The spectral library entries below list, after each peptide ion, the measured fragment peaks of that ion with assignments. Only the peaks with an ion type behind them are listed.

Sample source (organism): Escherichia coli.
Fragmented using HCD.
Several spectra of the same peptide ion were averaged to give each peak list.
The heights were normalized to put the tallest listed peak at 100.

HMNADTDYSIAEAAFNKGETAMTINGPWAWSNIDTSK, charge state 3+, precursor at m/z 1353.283
-----
335.193  56% = y3
365.139  47% = b3-18
383.150  23% = b3
450.220  64% = y4
454.186  27% = b4
563.304  24% = y5
565.733  15% = b10-18^2+
569.214  57% = b5
610.257  17% = b11^2+
670.261  12% = b6
674.777  10% = b12^2+
677.347  38% = y6
764.380  100% = y7
767.279  12% = b7-18
785.288  62% = b7
948.349  38% = b8
950.461  85% = y8
1017.372  24% = b9-18
1021.495  50% = y9
1033.453  16% = b19^2+
1035.382  36% = b9
1120.479  12% = a10
1130.456  33% = b10-18
1148.469  47% = b10
1207.575  11% = y10
1219.507  41% = b11
1227.029  12% = b23-17^2+
1304.628  43% = y11
1347.612  34% = precursor-17^3+
1361.650  71% = y12
1419.585  38% = b13
1458.667  11% = y13-17
1475.693  65% = y13
1490.624  42% = b14
1588.771  22% = y14
1751.737  17% = b16
1820.867  18% = y16
1891.901  13% = y17
2179.017  16% = y20
-----
Assignment confidence: 99%

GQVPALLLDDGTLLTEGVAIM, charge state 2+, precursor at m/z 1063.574
-----
150.058  11% = y1
157.096  7% = int GV
169.061  16% = b2-17
169.096  11% = int PA
171.112  4% = int VA
186.087  100% = b2
213.087  8% = int TE-18
231.097  12% = int TE
263.141  37% = y2
282.181  17% = int PAL
285.156  43% = b3
286.139  8% = int EGV
288.119  30% = int TEG
334.178  8% = y3
341.219  7% = int GVAI
357.177  9% = int EGVA
395.266  17% = int PALL
453.243  6% = b5
508.349  11% = int PALLL
566.328  32% = b6
623.378  14% = int PALLLD
651.424  7% = a7
662.394  8% = b7-17
679.414  45% = b7
792.495  22% = b8
1180.623  12% = b12
1275.700  9% = b13-18
1293.706  20% = b13
1406.800  16% = b14
1693.893  13% = b17
-----
Assignment confidence: 99%

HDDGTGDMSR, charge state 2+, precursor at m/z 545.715
-----
104.053  1% = Imm-M
110.072  100% = Imm-H
112.087  2% = Imm-R-17
158.092  3% = y1-17
175.119  12% = y1
225.098  2% = a2
235.083  3% = b2-18
245.125  3% = y2-17
253.093  30% = b2
262.151  1% = y2
350.109  5% = b3-18
368.120  5% = b3
376.165  1% = y3-17
393.191  18% = y3
536.709  6% = precursor-18^2+
565.240  3% = y5
666.287  2% = y6
680.227  1% = b7-18
698.238  5% = b7
705.299  1% = y7-18
723.309  22% = y7
820.325  1% = y8-18
821.312  1% = y8-17
838.336  23% = y8
935.349  3% = y9-18
953.363  30% = y9
-----
Assignment confidence: 99%

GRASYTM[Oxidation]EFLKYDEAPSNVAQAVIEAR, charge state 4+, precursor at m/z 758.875
-----
101.071  15% = Imm-Q
102.055  14% = Imm-E
120.081  21% = Imm-F
136.076  24% = Imm-Y
175.119  28% = y1
215.139  15% = int IE-28
243.133  9% = int IE
246.156  36% = y2
271.141  10% = int AQA
281.125  28% = int PSN-18
299.136  34% = int PSN
375.198  19% = y3
384.723  10% = y7-18^2+
398.203  11% = int PSNV
488.285  45% = y4
587.351  63% = y5
658.390  82% = y6
726.008  38% = b19^3+
786.447  89% = y7
789.863  10% = b13^2+
857.485  100% = y8
880.899  12% = b15-18^2+
889.905  79% = b15^2+
972.941  15% = b17-18^2+
1030.461  13% = b18-17^2+
1038.970  68% = b18^2+
1172.541  36% = b10
-----
Assignment confidence: 99%

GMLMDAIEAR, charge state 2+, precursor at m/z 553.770
-----
84.045  4% = Imm-E-18
86.097  100% = Imm-L/I
102.055  3% = Imm-E
104.053  12% = Imm-M
157.134  4% = int AI-28
158.093  7% = y1-17
161.074  23% = a2
175.119  19% = y1
185.129  5% = int AI
189.070  28% = b2
215.139  4% = int IE-28
243.134  2% = int IE
246.156  17% = y2
247.075  3% = int MD
302.153  14% = b3
318.113  4% = int MDA
360.159  3% = int LMD
375.200  6% = y3
403.200  2% = y7^2+
488.284  7% = y4
559.321  21% = y5
674.347  35% = y6
675.360  12% = y6 iso1
805.386  27% = y7
918.471  10% = y8
-----
Assignment confidence: 99%